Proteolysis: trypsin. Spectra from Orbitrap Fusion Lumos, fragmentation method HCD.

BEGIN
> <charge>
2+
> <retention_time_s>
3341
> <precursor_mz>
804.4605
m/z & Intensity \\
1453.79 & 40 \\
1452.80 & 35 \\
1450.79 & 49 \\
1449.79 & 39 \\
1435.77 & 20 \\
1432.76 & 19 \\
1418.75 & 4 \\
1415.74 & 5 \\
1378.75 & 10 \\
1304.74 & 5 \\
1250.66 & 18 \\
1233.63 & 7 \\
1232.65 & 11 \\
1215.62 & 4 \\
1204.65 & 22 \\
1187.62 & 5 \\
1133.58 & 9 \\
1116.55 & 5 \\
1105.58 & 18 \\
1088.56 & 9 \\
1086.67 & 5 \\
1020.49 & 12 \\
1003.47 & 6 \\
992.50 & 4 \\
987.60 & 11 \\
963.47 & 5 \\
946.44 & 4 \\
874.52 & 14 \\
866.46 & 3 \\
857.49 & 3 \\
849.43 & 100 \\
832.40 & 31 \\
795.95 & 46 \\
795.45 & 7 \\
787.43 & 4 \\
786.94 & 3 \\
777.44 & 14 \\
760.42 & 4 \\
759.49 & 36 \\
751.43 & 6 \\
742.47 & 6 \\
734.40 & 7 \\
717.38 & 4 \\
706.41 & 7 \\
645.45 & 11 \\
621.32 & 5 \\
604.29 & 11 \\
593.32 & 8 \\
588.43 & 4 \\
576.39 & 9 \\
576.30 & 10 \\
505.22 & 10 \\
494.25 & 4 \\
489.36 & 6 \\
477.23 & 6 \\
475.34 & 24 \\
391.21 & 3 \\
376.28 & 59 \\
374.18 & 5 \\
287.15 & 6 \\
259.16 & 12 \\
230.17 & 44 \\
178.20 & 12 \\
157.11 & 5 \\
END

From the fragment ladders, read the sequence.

Precursor record: m/z 804.4605 | charge 2+ | neutral mass 1606.906 Da.

y ladder from the C-terminus, baseline water + proton = 19.018:
y1 376.28: +357.26 = K(+229.16)
y2 475.34: +99.06 = V
y3 588.43: +113.09 = L/I
y4 645.45: +57.02 = G
y5 759.49: +114.04 = N
y6 874.52: +115.03 = D
y7 987.60: +113.08 = L/I
y8 1086.67: +99.07 = V
y10 1304.74: +218.07 = possibly A + M(+15.99), or M + S (order not shown)
From: last y ion; to: whole peptide (MH+); difference: 303.17 = possibly F + R (order not shown)

The b series goes from the N-terminus, and its starting value is a proton (1.007):
b ion 391.21: +390.20 = residues left unassigned
b ion 621.32: +230.11 = possibly E + T, or M + V (order not shown)
b ion 734.40: +113.08 = L/I
b ion 849.43: +115.03 = D
b ion 963.47: +114.04 = N
b ion 1020.49: +57.02 = G
b ion 1133.58: +113.09 = L/I
b ion 1232.65: +99.07 = V
Delta mass, final b ion to full peptide (MH+ minus water): 357.25 = K(+229.16)

Given the precursor mass, the b ion at 391.21 and the y ion at 1304.74 break bonds that are 87.03 apart: S
Given the precursor mass, the b ion at 391.21 and the y ion at 1086.67 break bonds that are 131.04 apart: M

Combined: [303.17]SMVLDNGLVK[TMT6plex]. These steps give only the mass of each gap. L stands for leucine or isoleucine, which have the same mass.

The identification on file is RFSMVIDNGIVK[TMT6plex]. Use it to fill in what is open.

- RF: calculated 303.170, observed 303.17
Total: 1606.907 Da calculated, 1606.906 Da from the precursor.

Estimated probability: 99%
Assigned peaks: 230.17 whole tag; 287.15 b(2)-NH3; 374.18 b(3)-NH3; 376.28 y(1); 391.21 b(3); 475.34 y(2); 505.22 b(4)-NH3; 588.43 y(3); 593.32 a(5); 604.29 b(5)-NH3; 621.32 b(5); 645.45 y(4); 706.41 a(6); 717.38 b(6)-NH3; 734.40 b(6); 742.47 y(5)-NH3; 759.49 y(5); 795.45 parent-H2O 2+; 795.95 parent-NH3 2+; 832.40 b(7)-NH3; 849.43 b(7); 857.49 y(6)-NH3; 874.52 y(6); 946.44 b(8)-NH3; 963.47 b(8); 987.60 y(7); 992.50 a(9); 1003.47 b(9)-NH3; 1020.49 b(9); 1086.67 y(8); 1105.58 a(10); 1116.55 b(10)-NH3; 1133.58 b(10); 1204.65 a(11); 1215.62 b(11)-NH3; 1232.65 b(11); 1304.74 y(10)